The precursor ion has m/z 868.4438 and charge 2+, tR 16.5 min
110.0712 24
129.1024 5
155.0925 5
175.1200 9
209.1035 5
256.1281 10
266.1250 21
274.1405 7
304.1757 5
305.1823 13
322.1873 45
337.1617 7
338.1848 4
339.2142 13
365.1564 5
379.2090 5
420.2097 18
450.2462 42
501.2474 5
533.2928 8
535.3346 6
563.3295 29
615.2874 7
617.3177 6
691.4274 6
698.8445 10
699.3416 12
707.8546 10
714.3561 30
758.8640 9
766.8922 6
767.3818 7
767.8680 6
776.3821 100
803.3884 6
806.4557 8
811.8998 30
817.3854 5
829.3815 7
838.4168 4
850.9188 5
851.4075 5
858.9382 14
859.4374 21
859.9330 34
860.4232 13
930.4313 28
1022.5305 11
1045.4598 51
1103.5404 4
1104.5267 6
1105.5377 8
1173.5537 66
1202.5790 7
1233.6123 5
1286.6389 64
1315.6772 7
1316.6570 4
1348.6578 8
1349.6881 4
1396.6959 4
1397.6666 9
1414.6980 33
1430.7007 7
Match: IAHQLKDTDVNYYR (confidence 0.99)
Mass error: +2.4 ppm
Cleavages seen: 13 of 13
Protein's organism: Cellulophaga lytica
Measured neutral mass: 1734.873 Da
Order not shown by the fragments: none
What each peak is: 175.1200 y1, 338.1848 y2, 501.2474 y3, 615.2874 y4, 714.3561 y5, 829.3815 y6, 930.4313 y7, 1045.4598 y8, 1173.5537 y9, 1286.6389 y10, 1414.6980 y11, 707.8546 y11++, 776.3821 y12++, 811.8998 y13++, 322.1873 b3, 450.2462 b4, 563.3295 b5, 691.4274 b6, 806.4557 b7, 1022.5305 b9, 1396.6959 y11-H2O, 1397.6666 y11-NH3, 698.8445 y11-H2O++, 699.3416 y11-NH3++, 767.3818 y12-H2O++, 767.8680 y12-NH3++, 803.3884 y13-NH3++, 304.1757 b3-H2O, 535.3346 a5, 859.4374 p-H2O++, 859.9330 p-NH3++, 209.1035 internal-AH, 266.1250 internal-HQ, 337.1617 internal-AHQ, 379.2090 internal-HQL, 110.0712 imm H

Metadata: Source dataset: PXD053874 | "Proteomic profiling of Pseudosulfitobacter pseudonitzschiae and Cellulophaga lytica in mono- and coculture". The study's record names Cellulophaga lytica and Pseudosulfitobacter pseudonitzschiae. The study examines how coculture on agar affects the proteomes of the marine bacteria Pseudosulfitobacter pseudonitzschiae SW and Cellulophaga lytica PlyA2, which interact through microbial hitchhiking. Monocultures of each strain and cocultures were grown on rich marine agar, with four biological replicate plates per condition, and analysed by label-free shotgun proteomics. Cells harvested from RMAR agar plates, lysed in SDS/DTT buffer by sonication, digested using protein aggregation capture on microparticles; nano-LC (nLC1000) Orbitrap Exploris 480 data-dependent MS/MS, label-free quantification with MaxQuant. Experimental condition: material: cells from agar colonies; medium: RMAR agar (1.2% agar). The peptides result from digestion with trypsin. The measurements used Orbitrap Exploris 480 as the mass spectrometer and HCD for fragmentation.